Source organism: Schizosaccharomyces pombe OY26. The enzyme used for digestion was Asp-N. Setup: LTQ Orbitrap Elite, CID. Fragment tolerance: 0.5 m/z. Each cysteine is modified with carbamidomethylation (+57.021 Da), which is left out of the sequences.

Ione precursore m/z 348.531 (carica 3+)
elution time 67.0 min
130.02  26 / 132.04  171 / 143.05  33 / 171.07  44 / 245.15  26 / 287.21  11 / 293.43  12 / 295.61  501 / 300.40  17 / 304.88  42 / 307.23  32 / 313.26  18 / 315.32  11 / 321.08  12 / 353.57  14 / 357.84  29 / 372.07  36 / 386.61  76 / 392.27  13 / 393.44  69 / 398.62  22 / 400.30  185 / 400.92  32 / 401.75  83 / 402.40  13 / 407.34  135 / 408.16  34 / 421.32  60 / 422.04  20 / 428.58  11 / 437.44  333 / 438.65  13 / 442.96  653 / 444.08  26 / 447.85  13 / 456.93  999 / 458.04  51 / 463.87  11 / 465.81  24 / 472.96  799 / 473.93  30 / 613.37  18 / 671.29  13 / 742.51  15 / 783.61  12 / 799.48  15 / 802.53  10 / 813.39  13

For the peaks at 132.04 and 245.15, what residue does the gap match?
The residue matching the gap of 113.11 is leucine or isoleucine (L/I), residue mass 113.08.

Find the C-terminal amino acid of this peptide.
L/I (leucine or isoleucine).

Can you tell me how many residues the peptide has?
Its length is 9 residues.

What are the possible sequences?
{"VAAPHHWLL": "99%"}

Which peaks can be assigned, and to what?
132.04 is y1, 245.15 is y2, 401.75 is y6^2, 437.44 is y7^2, 472.96 is y8^2, 171.07 is b2, 307.23 is b6^2, 400.30 is b7^2, 456.93 is b8^2, 143.05 is a2

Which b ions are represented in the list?
b2, b6, b7 and b8.

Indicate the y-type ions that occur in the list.
y1, y2, y6, y7 and y8.

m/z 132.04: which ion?
The peak at m/z 132.04 is assigned to y1, which represents the last residue (L), charge 1+.

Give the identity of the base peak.
m/z 456.93 is identified as b8^2, representing the first 8 residues (VAAPHHWL), charge 2+.